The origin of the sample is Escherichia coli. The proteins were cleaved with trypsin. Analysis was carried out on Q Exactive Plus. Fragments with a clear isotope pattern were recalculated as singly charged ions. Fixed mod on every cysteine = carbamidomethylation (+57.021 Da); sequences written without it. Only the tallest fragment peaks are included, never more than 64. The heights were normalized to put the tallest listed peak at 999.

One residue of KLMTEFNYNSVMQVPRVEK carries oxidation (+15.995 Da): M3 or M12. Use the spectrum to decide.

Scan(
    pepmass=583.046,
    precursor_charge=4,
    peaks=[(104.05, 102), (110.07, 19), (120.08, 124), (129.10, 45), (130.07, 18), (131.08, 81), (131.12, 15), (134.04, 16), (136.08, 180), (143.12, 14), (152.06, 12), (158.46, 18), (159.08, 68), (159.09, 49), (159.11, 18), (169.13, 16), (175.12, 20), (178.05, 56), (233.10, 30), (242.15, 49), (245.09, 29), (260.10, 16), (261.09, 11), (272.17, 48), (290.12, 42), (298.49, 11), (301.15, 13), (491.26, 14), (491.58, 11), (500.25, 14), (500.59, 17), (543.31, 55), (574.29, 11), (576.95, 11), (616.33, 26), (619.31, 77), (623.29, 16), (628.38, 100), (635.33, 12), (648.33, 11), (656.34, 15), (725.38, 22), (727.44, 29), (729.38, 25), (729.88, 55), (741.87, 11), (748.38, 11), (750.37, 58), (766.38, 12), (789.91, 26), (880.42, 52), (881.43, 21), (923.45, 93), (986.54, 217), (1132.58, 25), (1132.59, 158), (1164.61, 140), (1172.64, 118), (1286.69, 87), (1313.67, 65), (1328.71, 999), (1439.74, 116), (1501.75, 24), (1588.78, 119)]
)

A modification at M3 accounts for y8 at 986.54, y10 at 1172.64 and y11 at 1286.69, whereas one at M12 does not. The modification is assigned to M3: KLM[Oxidation]TEFNYNSVMQVPRVEK.

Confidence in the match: confident, 99%
Ions assigned:
628.38,y5
727.44,y6
986.54,y8
543.31,y9^2
1172.64,y10
1286.69,y11
725.38,y12^2
619.31,b5
766.38,b6
880.42,b7
129.10,y1-18
635.33,y11-17^2
301.15,b5-18^2
104.05,imm. M
120.08,imm. F
136.08,imm. Y